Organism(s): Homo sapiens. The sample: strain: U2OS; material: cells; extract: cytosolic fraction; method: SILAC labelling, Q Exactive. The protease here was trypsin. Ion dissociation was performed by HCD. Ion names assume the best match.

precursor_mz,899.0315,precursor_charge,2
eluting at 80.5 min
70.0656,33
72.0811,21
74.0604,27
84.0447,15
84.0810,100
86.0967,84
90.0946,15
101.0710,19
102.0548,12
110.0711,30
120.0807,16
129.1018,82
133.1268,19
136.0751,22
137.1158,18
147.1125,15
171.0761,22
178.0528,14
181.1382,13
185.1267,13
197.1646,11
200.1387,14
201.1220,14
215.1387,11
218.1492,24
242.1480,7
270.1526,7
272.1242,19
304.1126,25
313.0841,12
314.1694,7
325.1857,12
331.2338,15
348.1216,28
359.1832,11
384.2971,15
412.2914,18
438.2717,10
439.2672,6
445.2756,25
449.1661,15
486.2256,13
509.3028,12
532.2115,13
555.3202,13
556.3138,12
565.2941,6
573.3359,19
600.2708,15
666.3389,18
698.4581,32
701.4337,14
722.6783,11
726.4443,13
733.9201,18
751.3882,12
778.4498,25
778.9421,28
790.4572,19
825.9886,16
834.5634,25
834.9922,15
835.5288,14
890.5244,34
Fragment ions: y1 147.11; y2 218.15; y3 331.23; y4 445.28; y5 573.34; y6 701.43; y14²⁺ 778.45; y15²⁺ 834.99; b4 412.29; b7 726.44; b13²⁺ 733.92; b14²⁺ 790.46; b15²⁺ 825.99; y1-H2O 129.10; y2-H2O 200.14; y2-NH3 201.12; y5-NH3 556.31; b5-NH3 509.30; a4 384.30; a7 698.46; p-NH3²⁺ 890.52; immonium E-H2O 84.04; immonium K-NH3 84.08; immonium L/I 86.10; immonium Q 101.07; immonium E 102.05
Best candidate: KLGINSLQELKQNIAK
Confidence in the match: 0.99
Theoretical neutral mass: 1796.0520 Da; Precursor error: -2.0 ppm; From protein: Tumor protein D52 (TPD52, P55327); Organism: Homo sapiens; Measured neutral mass: 1796.048 Da; Order taken from the database: G3-I4, N5-L7, Q8-L10